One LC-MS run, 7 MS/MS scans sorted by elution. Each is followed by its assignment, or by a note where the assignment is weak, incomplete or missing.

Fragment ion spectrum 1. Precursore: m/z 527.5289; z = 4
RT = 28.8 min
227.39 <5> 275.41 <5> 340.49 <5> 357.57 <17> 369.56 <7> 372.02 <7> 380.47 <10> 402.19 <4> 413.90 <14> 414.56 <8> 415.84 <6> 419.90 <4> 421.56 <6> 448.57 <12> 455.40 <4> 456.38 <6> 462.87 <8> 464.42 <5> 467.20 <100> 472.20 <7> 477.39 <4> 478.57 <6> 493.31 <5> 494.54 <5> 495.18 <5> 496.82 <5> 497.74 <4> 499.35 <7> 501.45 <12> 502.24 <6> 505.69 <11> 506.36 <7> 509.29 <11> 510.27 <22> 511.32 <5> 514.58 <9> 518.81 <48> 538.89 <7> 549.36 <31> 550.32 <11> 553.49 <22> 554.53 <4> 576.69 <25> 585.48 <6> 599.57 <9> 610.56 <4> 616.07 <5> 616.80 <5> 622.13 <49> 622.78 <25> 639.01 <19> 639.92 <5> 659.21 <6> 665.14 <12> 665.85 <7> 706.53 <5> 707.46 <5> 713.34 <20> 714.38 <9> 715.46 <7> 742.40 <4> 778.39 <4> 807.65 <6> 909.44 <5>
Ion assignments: 549.36 [y4], 778.39 [y6], 909.44 [y7], 553.49 [y9(2+)], 610.56 [y10(2+)], 639.01 [y11(2+)], 807.65 [y14(2+)], 576.69 [y15(3+)], 622.13 [y16(3+)], 493.31 [b4], 501.45 [b9(2+)], 599.57 [b11(2+)], 665.14 [b12(2+) or y17(3+)], 550.32 [y4 M+1]
Best match: LEHLSLHGNPVMTKPNYR as its M+1 isotope
Assignment confidence: secure, 99%
Mods: none
Formula: C93H148N28O26S
Share of listed intensity explained: 29%
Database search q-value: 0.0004
Residues whose order the peaks leave open: L1-E2, S5-H7, P10-V11, T13-K14, P15-R18

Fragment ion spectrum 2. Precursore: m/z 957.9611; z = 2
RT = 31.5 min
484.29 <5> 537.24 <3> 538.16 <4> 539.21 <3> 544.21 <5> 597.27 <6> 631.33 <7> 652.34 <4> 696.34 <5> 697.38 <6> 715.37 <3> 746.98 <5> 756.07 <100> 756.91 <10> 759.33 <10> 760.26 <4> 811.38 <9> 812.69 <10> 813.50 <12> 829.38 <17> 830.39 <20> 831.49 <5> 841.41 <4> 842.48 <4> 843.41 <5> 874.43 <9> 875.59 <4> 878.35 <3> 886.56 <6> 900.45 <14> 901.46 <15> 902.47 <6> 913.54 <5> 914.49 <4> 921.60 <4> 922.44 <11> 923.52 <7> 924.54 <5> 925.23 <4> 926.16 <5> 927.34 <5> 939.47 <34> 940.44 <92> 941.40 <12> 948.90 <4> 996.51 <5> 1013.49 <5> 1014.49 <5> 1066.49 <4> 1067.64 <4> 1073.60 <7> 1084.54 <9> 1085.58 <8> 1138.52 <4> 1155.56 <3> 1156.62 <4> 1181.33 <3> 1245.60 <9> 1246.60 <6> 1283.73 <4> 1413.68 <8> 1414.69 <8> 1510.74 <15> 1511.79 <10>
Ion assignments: 544.21 [y6], 631.33 [y7], 759.33 [y9], 830.39 [y10], 901.46 [y11], 1073.60 [y13], 537.24 [y13(2+)], 1245.60 [y15], 1413.68 [y17], 1510.74 [y18], 756.07 [y18(2+)], 886.56 [y20(2+)], 841.41 [b9], 1013.49 [b11], 1084.54 [b12], 1155.56 [b13], 1283.73 [b15], 484.29 [b5-NH3], 652.34 [b7-NH3], 996.51 [b11-NH3], 1066.49 [b12-H2O], 1138.52 [b13-NH3], 760.26 [y9 M+1], 831.49 [y10 M+1], 902.47 [y11 M+1], 1085.58 [b12 M+1], 1246.60 [y15 M+1], 1414.69 [y17 M+1], 1511.79 [y18 M+1]
Best match: AAFNPPAGDTAAAGASGPGASR as its M+1 isotope
Assignment confidence: secure, 99%
Mods: none
Formula: C80H124N26O29
Share of listed intensity explained: 47%
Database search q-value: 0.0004
Residues whose order the peaks leave open: F3-N4, P6-A7, G8-D9, T10-A11, G14-A15, G17-R22

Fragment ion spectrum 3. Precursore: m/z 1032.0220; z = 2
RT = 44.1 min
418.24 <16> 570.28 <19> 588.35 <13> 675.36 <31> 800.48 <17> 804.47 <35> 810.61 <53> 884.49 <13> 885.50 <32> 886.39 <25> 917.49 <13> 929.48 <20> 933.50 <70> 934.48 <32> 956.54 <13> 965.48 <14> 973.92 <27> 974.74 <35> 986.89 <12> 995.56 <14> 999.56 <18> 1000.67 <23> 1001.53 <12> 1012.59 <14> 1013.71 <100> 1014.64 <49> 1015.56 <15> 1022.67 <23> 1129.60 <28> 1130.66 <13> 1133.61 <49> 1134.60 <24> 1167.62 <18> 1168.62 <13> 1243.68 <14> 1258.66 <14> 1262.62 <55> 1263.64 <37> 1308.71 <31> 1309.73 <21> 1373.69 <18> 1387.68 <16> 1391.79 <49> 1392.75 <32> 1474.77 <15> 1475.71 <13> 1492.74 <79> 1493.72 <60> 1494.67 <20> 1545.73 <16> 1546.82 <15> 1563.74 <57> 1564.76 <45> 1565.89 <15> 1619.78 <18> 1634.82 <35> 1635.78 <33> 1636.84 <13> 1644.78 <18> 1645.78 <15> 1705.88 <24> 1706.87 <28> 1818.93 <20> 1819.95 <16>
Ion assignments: 418.24 [y4], 588.35 [y6], 675.36 [y7], 804.47 [y8], 933.50 [y9], 1133.61 [y11], 1262.62 [y12], 1391.79 [y13], 1492.74 [y14], 1563.74 [y15], 1634.82 [y16], 1705.88 [y17], 1818.93 [y18], 570.28 [b6], 800.48 [b8], 929.48 [b9], 1129.60 [b11], 1258.66 [b12], 1387.68 [b13], 1474.77 [b14], 1545.73 [b15], 1644.78 [b16], 1373.69 [y13-H2O], 1012.59 [b10-H2O], 1022.67 [precursor-H2O(2+)], 934.48 [y9 M+1], 1130.66 [b11 M+1], 1134.60 [y11 M+1], 1263.64 [y12 M+1], 1392.75 [y13 M+1], 1493.72 [y14 M+1], 1546.82 [b15 M+1], 1564.76 [y15 M+1], 1635.78 [y16 M+1], 1645.78 [b16 M+1], 1706.87 [y17 M+1], 1819.95 [y18 M+1]
Best match: DKLAAATEETVEESAVATAR as its M+1 isotope
Assignment confidence: secure, 99%
Mods: none
Formula: C85H144N24O35
Share of listed intensity explained: 63%
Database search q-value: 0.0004
Residues whose order the peaks leave open: D1-K2, T10-V11, A17-R20

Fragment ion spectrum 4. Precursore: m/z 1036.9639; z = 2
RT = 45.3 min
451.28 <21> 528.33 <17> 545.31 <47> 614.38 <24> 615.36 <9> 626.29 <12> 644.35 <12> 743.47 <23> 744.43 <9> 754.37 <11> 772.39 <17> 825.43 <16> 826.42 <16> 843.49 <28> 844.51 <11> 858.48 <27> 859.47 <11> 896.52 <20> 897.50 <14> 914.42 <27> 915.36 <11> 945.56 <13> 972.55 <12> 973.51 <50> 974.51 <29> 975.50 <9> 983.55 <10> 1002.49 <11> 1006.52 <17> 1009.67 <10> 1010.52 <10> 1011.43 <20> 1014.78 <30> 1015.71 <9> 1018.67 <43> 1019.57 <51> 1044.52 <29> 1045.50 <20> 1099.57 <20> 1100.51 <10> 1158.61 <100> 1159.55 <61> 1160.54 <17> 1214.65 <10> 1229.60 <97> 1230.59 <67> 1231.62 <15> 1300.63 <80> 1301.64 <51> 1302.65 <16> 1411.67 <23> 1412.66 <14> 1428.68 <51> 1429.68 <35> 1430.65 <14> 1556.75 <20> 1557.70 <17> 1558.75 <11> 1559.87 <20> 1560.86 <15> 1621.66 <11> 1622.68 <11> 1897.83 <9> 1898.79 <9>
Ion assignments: 451.28 [y3], 614.38 [y4], 743.47 [y5], 858.48 [y6], 973.51 [y7], 1044.52 [y8], 1158.61 [y9], 1229.60 [y10], 1300.63 [y11], 1428.68 [y12], 1556.75 [y13], 644.35 [b6], 772.39 [b7], 843.49 [b8], 914.42 [b9], 1099.57 [b11], 1214.65 [b12], 1621.66 [b15], 1897.83 [b17], 1411.67 [y12-NH3], 626.29 [b6-H2O], 754.37 [b7-H2O], 825.43 [b8-H2O], 826.42 [b8-NH3], 896.52 [b9-H2O], 1010.52 [b10-H2O], 1011.43 [b10-NH3], 844.51 [b8 M+1], 859.47 [y6 M+1], 897.50 [b9-H2O M+1], 915.36 [b9 M+1], 974.51 [y7 M+1], 1045.50 [y8 M+1], 1100.51 [b11 M+1], 1159.55 [y9 M+1], 1230.59 [y10 M+1], 1301.64 [y11 M+1], 1412.66 [y12-NH3 M+1], 1429.68 [y12 M+1], 1557.70 [y13 M+1], 1622.68 [b15 M+1], 1898.79 [b17 M+1]
Best match: TADDLQQAANADDEYYIR as its M+1 isotope
Assignment confidence: secure, 99%
Mods: none
Formula: C87H130N24O35
Share of listed intensity explained: 74%
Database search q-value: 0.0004
Residues whose order the peaks leave open: T1-L5, Y16-I17

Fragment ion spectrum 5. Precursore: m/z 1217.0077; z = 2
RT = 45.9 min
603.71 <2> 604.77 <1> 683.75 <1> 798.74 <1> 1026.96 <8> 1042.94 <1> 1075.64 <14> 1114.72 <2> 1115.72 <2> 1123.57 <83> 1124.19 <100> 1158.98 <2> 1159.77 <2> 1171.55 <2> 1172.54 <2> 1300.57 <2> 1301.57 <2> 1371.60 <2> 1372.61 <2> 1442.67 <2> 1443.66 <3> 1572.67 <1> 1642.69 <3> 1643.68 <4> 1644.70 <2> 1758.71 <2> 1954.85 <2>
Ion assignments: 1171.55 [y9], 1300.57 [y10], 1442.67 [y12], 1642.69 [y14], 1158.98 [y21(2+)], 1372.61 [b14-NH3]
Best match: DAPPPPVDAEAAEEEDDEYEDK as its M+2 isotope
Assignment confidence: probable, 90%
Mods: none
Formula: C102H147N23O46
Share of listed intensity explained: 5%
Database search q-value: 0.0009
Residues whose order the peaks leave open: A2-D8, A9-E10, E14-K22

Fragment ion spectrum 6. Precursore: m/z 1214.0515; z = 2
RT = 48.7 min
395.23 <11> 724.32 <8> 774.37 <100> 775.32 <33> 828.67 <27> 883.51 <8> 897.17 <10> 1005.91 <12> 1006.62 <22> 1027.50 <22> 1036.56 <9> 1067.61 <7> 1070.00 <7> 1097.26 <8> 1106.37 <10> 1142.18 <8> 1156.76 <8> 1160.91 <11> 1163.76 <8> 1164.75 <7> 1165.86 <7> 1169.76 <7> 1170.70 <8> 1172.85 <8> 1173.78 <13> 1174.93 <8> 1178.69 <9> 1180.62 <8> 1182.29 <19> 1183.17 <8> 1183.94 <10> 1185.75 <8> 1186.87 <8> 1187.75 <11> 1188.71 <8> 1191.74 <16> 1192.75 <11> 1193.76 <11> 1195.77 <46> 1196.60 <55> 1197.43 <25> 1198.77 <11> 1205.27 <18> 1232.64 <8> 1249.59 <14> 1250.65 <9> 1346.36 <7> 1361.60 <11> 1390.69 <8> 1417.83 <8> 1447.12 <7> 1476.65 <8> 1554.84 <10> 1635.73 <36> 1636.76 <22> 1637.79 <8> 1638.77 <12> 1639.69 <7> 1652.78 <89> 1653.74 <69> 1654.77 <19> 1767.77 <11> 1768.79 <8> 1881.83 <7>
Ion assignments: 395.23 [y3], 774.37 [y6], 1036.56 [y8], 1249.59 [y10], 828.67 [y13(2+)], 1005.91 [y16(2+)], 1106.37 [y18(2+)], 1156.76 [y19(2+)], 1390.69 [b12], 1652.78 [b14], 1232.64 [y10-NH3], 1361.60 [y11-NH3], 1638.77 [y13-NH3], 1767.77 [y14-NH3], 1097.26 [y18-H2O(2+)], 1635.73 [b14-NH3], 775.32 [y6 M+1], 1250.65 [y10 M+1], 1636.76 [b14-NH3 M+1], 1639.69 [y13-NH3 M+1], 1653.74 [b14 M+1], 1768.79 [y14-NH3 M+1]
Best match: NTAELIEYNEGRFDSYEYGR as its M+1 isotope
Assignment confidence: secure, 98%
Mods: none
Formula: C106H152N28O38
Share of listed intensity explained: 50%
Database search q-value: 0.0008
Residues whose order the peaks leave open: A3-E4, L5-E7, Y8-E10, G11-R12, F13-D14, S15-E17, Y18-R20

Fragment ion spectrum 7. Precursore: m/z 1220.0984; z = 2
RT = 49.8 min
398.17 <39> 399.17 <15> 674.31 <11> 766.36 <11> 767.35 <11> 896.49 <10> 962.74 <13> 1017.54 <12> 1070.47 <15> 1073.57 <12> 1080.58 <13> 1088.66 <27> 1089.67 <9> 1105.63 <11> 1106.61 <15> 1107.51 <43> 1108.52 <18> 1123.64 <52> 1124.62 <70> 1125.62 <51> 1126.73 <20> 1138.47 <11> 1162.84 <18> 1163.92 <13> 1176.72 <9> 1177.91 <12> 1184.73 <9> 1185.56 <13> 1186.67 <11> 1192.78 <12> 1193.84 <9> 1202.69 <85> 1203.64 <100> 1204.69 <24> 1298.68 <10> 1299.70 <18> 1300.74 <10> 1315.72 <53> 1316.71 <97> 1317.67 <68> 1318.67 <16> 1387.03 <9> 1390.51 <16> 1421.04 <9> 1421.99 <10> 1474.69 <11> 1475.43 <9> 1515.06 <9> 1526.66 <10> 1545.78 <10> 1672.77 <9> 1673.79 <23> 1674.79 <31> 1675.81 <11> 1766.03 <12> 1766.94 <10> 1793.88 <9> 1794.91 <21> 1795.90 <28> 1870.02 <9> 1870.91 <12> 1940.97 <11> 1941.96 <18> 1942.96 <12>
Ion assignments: 398.17 [y4], 766.36 [y8], 1123.64 [y11], 1794.91 [y17], 1203.64 [b10], 1316.71 [b11], 1673.79 [b14], 1870.02 [b16], 1940.97 [b17], 1105.63 [y11-H2O], 1106.61 [y11-NH3], 1185.56 [b10-H2O], 1298.68 [b11-H2O], 1299.70 [b11-NH3], 1526.66 [b13-H2O], 1186.67 [b10-H2O M+1], 1204.69 [b10 M+1], 1300.74 [b11-NH3 M+1], 1317.67 [b11 M+1], 1795.90 [y17 M+1], 1870.91 [b16 M+1]
Best match: C[+57.0215]KEVQPN[+0.9840]AQFLPMEPVATPPGQ
Assignment confidence: uncertain, 40%
Runners-up: C[+57.0215]KEVQPNAQFLPMEPVATPPGQ as its M+1 isotope [outside chance, 25%]; C[+57.0215]KEVQPNAQ[+0.9840]FLPMEPVATPPGQ [outside chance, 15%]; C[+57.0215]KEVQ[+0.9840]PNAQFLPMEPVATPPGQ [outside chance, 10%]

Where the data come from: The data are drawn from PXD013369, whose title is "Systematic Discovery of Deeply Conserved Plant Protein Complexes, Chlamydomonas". Sample source (organism): Chlamydomonas reinhardtii. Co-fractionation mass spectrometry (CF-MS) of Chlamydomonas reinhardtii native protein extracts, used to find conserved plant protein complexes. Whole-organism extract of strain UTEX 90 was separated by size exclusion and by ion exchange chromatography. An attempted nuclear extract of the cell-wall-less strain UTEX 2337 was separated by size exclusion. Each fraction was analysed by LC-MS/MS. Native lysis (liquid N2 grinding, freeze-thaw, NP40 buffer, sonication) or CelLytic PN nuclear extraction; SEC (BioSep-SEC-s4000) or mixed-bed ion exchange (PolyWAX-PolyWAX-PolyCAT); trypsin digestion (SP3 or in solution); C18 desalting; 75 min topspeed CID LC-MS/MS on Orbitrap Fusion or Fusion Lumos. Recorded for this sample: run type: fraction series; material: whole cells; fraction: 50. The protease here was trypsin. MS/MS fragmentation: CID. Low-resolution MS/MS; allow 0.5 m/z on fragment masses.